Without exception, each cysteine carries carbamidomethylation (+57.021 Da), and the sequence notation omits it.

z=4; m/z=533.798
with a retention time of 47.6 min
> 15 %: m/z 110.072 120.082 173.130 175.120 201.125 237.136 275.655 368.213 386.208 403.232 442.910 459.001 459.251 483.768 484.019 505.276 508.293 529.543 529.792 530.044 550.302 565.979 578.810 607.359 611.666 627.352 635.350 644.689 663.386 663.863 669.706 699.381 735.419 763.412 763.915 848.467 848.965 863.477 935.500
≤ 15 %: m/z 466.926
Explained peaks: 110.072 [H immonium] | 120.082 [F immonium] | 173.130 [a2] | 175.120 [y1] | 201.125 [b2] | 237.136 [internal-VH] | 368.213 [b7(2+)] | 386.208 [y8(3+)] | 442.910 [y10(3+)] | 459.001 [y15(4+)] | 459.251 [y15(4+)+i] | 483.768 [y16(4+)] | 484.019 [y16(4+)+i] | 505.276 [y7(2+)] | 508.293 [b5] | 529.543 [parent-17(4+)] | 529.792 [parent-17(4+)+i] | 530.044 [parent-17(4+)+2i] | 565.979 [y14(3+)] | 578.810 [y8(2+)] | 607.359 [b6] | 611.666 [y15(3+)] | 635.350 [y9(2+)] | 644.689 [y16(3+)] | 663.863 [y10(2+)] | 699.381 [y11(2+)] | 735.419 [b7] | 763.412 [y12(2+)] | 763.915 [y12(2+)+i] | 848.467 [y14(2+)] | 848.965 [y14(2+)+i] | 863.477 [b9]
Possible sequences:
1) SIVHAVQAGIFVERMYRR	0.70
2) SIVHAVQAGIFVERM(+15.99)FRR	0.20
Observed mass: 2131.163 Da

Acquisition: The sample originates from Homo sapiens. The protein sample was treated with trypsin for digestion. How were the ions fragmented? By HCD.